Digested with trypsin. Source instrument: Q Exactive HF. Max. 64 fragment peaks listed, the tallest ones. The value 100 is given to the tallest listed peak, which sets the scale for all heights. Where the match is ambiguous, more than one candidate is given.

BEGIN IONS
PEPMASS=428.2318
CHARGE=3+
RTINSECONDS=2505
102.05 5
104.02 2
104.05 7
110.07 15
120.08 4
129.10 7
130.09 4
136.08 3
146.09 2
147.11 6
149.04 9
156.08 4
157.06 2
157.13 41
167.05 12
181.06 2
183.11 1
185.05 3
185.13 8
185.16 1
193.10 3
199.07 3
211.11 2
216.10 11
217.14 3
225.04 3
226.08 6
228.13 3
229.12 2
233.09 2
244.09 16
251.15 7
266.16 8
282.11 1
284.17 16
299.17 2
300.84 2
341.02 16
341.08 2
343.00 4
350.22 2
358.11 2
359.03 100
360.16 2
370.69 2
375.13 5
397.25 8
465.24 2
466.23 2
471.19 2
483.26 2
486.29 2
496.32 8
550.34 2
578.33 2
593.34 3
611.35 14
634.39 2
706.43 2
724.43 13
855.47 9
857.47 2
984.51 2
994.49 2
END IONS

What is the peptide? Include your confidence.
ALNEMLDVLHK
Est. probability: 99%
Alternative assignments: n/a

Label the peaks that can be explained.
102.05 imm. E, 104.05 imm. M, 110.07 imm. H, 129.10 y(1)-H2O, 130.09 y(1)-NH3, 147.11 y(1), 157.13 a(2), 185.13 b(2), 266.16 y(2)-H2O, 284.17 y(2), 299.17 b(3), 350.22 internal-VLH, 375.13 internal-NEM, 397.25 y(3), 465.24 internal-DVLH, 496.32 y(4), 593.34 y(5)-H2O, 611.35 y(5), 706.43 y(6)-H2O, 724.43 y(6), 855.47 y(7), 984.51 y(8)

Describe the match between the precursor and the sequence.
Against the calculated m/z of 428.2323, the error is -1.2 ppm.